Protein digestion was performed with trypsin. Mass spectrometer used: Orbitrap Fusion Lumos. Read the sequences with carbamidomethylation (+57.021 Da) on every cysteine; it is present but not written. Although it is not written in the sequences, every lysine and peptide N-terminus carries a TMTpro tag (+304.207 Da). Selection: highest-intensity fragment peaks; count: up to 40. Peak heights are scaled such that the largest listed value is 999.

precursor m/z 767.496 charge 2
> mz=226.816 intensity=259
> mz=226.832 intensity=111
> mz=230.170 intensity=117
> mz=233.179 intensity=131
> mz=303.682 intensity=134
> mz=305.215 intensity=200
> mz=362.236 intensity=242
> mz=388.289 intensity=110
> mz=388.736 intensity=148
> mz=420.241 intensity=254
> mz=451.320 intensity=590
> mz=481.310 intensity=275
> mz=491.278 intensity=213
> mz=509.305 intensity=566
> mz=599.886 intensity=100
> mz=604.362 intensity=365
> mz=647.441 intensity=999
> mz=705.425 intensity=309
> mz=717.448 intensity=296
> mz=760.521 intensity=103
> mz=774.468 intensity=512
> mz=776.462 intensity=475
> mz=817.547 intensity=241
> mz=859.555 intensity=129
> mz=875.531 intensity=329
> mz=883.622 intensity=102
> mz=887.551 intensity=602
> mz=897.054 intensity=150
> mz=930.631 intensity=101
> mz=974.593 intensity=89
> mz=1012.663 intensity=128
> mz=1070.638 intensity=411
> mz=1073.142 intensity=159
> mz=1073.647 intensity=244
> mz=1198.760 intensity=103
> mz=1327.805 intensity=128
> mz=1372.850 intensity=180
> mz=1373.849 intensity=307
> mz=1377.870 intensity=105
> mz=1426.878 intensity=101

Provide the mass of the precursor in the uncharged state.
1532.977 Da. Working: subtract the proton mass 1.00728 from the m/z, then multiply by 2.

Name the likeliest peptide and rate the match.
#1 DALLGLPVK	near certain, 99%

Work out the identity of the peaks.
647.44 y3, 887.55 b6, 451.32 y1, 774.47 b5, 604.36 b3, 717.45 b4, 420.24 b1, 817.55 y5, 491.28 b2, 305.22 tag ion, 859.56 a6, 760.52 y4, 930.63 y6
Likely also present: GFPVAVVESVEKK [z=3] - 509.31 b2, 705.43 b4, 776.46 b5, 875.53 b6, 883.62 y2, 974.59 b7, 1012.66 y3, 1198.76 y5, 1327.81 y6, 1426.88 y7